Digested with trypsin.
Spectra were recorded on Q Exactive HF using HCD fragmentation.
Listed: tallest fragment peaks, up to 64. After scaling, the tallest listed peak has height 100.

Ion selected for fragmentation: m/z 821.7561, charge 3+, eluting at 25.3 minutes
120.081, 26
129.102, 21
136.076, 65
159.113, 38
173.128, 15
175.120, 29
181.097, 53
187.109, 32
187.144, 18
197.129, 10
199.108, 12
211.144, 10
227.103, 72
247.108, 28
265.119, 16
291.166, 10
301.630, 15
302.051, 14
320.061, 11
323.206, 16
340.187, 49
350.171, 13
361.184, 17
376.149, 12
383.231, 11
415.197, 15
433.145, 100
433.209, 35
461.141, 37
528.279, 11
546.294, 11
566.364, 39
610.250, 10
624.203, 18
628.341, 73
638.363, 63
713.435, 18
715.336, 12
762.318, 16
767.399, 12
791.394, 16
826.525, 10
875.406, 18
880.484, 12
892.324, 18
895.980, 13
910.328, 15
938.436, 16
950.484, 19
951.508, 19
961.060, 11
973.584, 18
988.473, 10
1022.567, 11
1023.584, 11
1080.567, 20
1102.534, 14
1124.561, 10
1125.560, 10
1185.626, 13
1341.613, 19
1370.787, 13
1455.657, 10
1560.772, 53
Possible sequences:
#1 SVYTLPELPYDYAALEPHISGK (0.99)
Mods: none | Formula: C115H171N25O35 | Calculated mass: 2462.2369 Da | Mass error: +3.9 ppm | Bond coverage: 11 of 21 | Precursor neutral mass: 2462.246 Da
Annotated peaks: [(291.166, "y3"), (638.363, "y6"), (767.399, "y7"), (880.484, "y8"), (951.508, "y9"), (1022.567, "y10"), (1185.626, "y11"), (1560.772, "y14"), (950.484, "y17++"), (187.109, "b2"), (350.171, "b3"), (129.102, "y1-H2O"), (433.209, "b4-H2O"), (546.294, "b5-H2O"), (159.113, "a2"), (340.187, "int(LPE)"), (376.149, "int(PYD)"), (610.250, "int(PYDYA)"), (136.076, "Imm-Y")]